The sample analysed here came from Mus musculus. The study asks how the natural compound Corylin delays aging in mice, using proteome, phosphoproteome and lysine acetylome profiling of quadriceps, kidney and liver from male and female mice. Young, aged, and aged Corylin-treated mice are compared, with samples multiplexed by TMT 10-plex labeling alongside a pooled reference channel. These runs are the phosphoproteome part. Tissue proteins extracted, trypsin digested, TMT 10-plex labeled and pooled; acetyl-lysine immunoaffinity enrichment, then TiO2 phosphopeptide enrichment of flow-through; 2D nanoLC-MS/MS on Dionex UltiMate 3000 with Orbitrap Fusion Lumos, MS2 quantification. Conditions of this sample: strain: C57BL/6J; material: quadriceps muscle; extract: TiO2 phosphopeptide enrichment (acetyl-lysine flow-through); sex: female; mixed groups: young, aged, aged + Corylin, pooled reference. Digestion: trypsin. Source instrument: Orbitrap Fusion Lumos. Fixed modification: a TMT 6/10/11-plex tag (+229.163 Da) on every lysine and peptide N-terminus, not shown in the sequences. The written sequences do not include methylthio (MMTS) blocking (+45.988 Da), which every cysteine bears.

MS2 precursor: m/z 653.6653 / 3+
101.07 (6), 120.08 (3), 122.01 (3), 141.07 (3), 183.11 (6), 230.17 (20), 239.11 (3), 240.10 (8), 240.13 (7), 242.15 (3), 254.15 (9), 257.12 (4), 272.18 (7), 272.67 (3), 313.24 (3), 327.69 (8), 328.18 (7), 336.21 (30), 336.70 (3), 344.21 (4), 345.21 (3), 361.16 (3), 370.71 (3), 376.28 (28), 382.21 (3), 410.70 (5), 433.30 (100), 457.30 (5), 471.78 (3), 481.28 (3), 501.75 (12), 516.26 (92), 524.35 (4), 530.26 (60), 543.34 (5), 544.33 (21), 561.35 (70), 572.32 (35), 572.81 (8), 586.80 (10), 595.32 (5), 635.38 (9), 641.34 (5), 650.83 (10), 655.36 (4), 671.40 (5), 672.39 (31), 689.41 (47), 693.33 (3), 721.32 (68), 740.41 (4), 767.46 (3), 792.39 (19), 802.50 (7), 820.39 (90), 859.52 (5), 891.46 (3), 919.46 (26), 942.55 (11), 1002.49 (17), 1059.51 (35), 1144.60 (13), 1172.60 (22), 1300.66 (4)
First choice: NLDCVVT(+79.97)GLQQGK - high
Formula: C74[13C]8H142N19[15N]2O27PS2; Bond coverage: 12 of 12; From protein: Titin (Ttn, A2ASS6); Position in protein: 19253-19265; Organism: Mus musculus; Precursor neutral mass: 1957.974 Da; Order not fixed by the main ion series: none
Fragment matches: 376.28 (y_1); 433.30 (y_2); 561.35 (y_3); 689.41 (y_4); 345.21 (y_4^2+); 802.50 (y_5); 859.52 (y_6); 344.21 (b_1); 457.30 (b_2); 572.32 (b_3); 721.32 (b_4); 820.39 (b_5); 919.46 (b_6); 543.34 (y_3-H2O); 272.67 (y_3-NH3^2+); 671.40 (y_4-H2O); 672.39 (y_4-NH3); 336.70 (y_4-NH3^2+); 942.55 (y_7-H3PO4); 471.78 (y_7-H3PO4^2+); 1002.49 (b_7-H3PO4); 1059.51 (b_8-H3PO4); 1172.60 (b_9-H3PO4); 1300.66 (b_10-H3PO4); 544.33 (a_3); 693.33 (a_4); 792.39 (a_5); 891.46 (a_6); 242.15 (internal LQ); 257.12 (internal QQ); 101.07 (imm Q); 230.17 (whole tag)